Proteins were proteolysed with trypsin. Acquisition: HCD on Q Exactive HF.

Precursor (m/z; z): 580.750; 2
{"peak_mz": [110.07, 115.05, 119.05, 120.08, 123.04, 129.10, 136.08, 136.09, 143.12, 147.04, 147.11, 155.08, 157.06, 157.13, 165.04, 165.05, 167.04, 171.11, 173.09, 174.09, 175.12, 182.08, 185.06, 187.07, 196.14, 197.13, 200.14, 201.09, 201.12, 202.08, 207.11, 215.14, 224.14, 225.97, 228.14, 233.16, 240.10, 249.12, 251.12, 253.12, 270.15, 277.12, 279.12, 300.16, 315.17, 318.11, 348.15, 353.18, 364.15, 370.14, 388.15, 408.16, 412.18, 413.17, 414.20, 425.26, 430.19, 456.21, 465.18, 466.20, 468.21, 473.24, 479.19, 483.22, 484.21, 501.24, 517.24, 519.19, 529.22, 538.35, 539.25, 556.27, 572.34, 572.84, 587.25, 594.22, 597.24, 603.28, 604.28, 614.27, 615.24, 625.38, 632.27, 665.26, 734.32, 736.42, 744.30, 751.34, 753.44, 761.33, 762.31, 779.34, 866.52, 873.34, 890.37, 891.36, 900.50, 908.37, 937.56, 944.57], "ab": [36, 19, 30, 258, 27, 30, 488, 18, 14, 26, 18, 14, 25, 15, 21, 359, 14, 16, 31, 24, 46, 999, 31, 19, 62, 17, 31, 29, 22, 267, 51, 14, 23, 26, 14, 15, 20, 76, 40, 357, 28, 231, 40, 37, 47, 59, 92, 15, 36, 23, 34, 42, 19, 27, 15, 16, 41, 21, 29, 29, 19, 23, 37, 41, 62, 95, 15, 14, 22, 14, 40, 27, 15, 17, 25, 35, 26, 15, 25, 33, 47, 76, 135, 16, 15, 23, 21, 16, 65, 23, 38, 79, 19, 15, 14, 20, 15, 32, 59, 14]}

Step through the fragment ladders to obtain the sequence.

The neutral mass calculated from the precursor m/z 580.750 and charge 2+ is 1159.485 Da.

y ladder (C-terminus first), start = water + proton (19.018):
y1 182.08: +163.06 = Y
y2 253.12: +71.04 = A
y4 529.22: +276.10 = a gap consistent with E + F
Taking the last y ion from MH+ leaves 631.27 = unidentified residues

For the b series, read from the N-terminus and start from a proton (1.007):
b2 202.08: +201.07 = a gap consistent with N + S
b3 315.17: +113.09 = L/I
b4 430.19: +115.02 = D
b5 501.24: +71.05 = A
b6 632.27: +131.03 = M
b7 779.34: +147.07 = F
b8 908.37: +129.03 = E
Gap between the last b ion and the whole peptide (MH+, less water): 234.11 = a gap consistent with A + Y, or F + S, or H + P

Combined: [gap 201.07]LDAMFEAY. These steps give only the mass of each gap. L is written for L/I.

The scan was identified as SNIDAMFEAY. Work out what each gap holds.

201.07 = SN (calculated 201.075)
Calculated mass 1159.486 Da; observed 1159.485 Da.

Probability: 99%
Fragment ions: 120.08 immonium F, 136.08 immonium Y, 173.09 int. EA-CO, 174.09 a2, 182.08 y1, 185.06 b2-NH3, 187.07 int. DA, 200.14 int. NI-CO, 201.09 int. EA, 202.08 b2, 228.14 int. NI, 249.12 int. FE-CO, 251.12 int. MF-CO, 253.12 y2, 277.12 int. FE, 279.12 int. MF, 300.16 int. IDA, 315.17 b3, 318.11 int. DAM, 348.15 int. FEA, 364.15 y3-H2O, 408.16 int. MFE, 412.18 b4-H2O, 413.17 b4-NH3, 414.20 int. NIDA, 430.19 b4, 465.18 int. DAMF, 473.24 a5, 479.19 int. AMFE, 483.22 b5-H2O, 484.21 b5-NH3, 501.24 b5, 529.22 y4, 604.28 a6, 614.27 b6-H2O, 615.24 b6-NH3, 632.27 b6, 751.34 a7, 761.33 b7-H2O, 762.31 b7-NH3, 779.34 b7, 890.37 b8-H2O, 891.36 b8-NH3, 908.37 b8